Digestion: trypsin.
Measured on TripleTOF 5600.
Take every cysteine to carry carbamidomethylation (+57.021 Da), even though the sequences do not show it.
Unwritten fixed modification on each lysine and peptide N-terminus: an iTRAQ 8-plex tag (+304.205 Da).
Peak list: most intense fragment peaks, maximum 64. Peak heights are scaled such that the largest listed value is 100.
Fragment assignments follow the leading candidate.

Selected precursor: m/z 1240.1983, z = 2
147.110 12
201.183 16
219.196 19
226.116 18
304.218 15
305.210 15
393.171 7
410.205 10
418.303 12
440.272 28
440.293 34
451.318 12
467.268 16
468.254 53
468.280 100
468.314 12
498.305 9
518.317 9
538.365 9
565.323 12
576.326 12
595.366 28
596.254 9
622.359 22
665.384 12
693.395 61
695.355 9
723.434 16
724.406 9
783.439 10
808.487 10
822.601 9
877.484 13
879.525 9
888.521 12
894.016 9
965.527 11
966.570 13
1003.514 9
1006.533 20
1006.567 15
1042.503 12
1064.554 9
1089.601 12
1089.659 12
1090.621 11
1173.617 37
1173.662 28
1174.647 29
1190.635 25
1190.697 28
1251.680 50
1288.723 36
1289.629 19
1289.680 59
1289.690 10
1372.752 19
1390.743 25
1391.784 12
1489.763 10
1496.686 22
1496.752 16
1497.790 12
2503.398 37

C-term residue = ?
Lysine, written K.

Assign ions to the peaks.
410.205  internal PQPS
451.318  y1
468.280  b1
565.323  b2
595.366  y3
622.359  internal PQPSLV
665.384  a3
693.395  b3
808.487  y5
877.484  b5
879.525  y6
894.016  y15^2+
966.570  y7
1006.567  y17^2+
1173.662  b8-NH3
1174.647  y9-H2O
1190.697  b8
1289.690  y10
1372.752  y11-H2O
1390.743  y11

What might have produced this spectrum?
YPQPSLVTPPESANVGSK [near certain, 99%]

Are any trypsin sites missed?
Missed sites: 0.

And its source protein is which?
GST C-terminal domain-containing protein (Ahy_A09g041808, A0A445BDU3), residues 38 to 55.

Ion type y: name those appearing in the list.
y1, y3, y5, y6, y7, y10, y11, y15 and y17.